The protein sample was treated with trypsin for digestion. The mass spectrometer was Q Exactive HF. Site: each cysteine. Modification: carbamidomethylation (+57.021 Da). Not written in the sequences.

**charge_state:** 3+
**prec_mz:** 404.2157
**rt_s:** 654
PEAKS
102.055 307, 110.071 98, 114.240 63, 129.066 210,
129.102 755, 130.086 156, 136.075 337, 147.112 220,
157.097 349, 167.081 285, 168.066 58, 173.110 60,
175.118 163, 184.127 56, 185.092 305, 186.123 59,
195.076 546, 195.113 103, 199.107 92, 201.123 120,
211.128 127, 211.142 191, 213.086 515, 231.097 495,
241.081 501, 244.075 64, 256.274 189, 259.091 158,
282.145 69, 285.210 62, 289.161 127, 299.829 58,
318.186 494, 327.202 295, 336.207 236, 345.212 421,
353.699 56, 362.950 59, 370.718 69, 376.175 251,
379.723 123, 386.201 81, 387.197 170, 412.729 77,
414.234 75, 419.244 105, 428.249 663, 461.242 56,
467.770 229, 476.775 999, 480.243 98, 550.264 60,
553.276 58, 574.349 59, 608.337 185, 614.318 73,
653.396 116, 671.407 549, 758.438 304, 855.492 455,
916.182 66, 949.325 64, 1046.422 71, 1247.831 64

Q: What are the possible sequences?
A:
#1 EEPPSPTKPTK, firm

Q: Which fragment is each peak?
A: 147.112: y1+ +K | 345.212: y3+ +PT | 173.110: y3++ | 574.349: y5+ +TK | 671.407: y6+ +P | 336.207: y6++ | 758.438: y7+ +S | 379.723: y7++ | 855.492: y8+ +P | 428.249: y8++ | 476.775: y9++ +P | 318.186: y9+++ | 259.091: b2+ +EE | 129.102: y1-H2O+ | 130.086: y1-NH3+ | 327.202: y3-H2O+ | 653.396: y6-H2O+ | 370.718: y7-H2O++ | 419.244: y8-H2O++ | 467.770: y9-H2O++ | 241.081: b2-H2O+ | 102.055: a1+ | 231.097: a2+ | 157.097: internal-PS-CO | 167.081: internal-PS-H2O | 185.092: internal-PS | 195.113: internal-PP | 199.107: internal-PT | 282.145: internal-PPS | 414.234: internal-SPTK | 480.243: internal-PPSPT | 608.337: internal-PPSPTK